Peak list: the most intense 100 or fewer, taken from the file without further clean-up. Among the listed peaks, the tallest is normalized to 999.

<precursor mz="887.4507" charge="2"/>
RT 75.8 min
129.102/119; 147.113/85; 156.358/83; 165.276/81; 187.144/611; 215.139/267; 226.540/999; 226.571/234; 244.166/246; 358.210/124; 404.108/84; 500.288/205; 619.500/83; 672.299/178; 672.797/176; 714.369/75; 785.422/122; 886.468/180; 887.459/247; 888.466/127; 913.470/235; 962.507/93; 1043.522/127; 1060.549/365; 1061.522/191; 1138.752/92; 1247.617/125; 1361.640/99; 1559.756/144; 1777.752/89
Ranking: {"TIAGANWFQDAVAANPK": "firm, 99%"}
PTMs: none | Chemical formula: C80H120N22O24 | Monoisotopic mass: 1772.8846 Da | Intensity explained: 51% | Bonds covered: 8 of 16 | Stretches of unproven order: T1-I2, A3-W7, D10-V12
Ion assignments: 147.113 y(1)+ +K, 244.166 y(2)+ +P, 358.210 y(3)+ +N, 500.288 y(5)+ +AA, 785.422 y(8)+ +DAV, 913.470 y(9)+ +Q, 1060.549 y(10)+ +F, 1559.756 y(15)+, 215.139 b(2)+ +TI, 714.369 b(7)+, 129.102 y(1)-H2O+, 1043.522 y(10)-NH3+, 187.144 a(2)+, 887.459 precursor++

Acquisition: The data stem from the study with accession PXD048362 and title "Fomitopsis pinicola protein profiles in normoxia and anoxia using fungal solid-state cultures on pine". The sample analysed here came from Fomitopsis pinicola. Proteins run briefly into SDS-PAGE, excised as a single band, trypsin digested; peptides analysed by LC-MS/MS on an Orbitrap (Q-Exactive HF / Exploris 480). The digest was prepared with trypsin. Recorded on Orbitrap Exploris 480.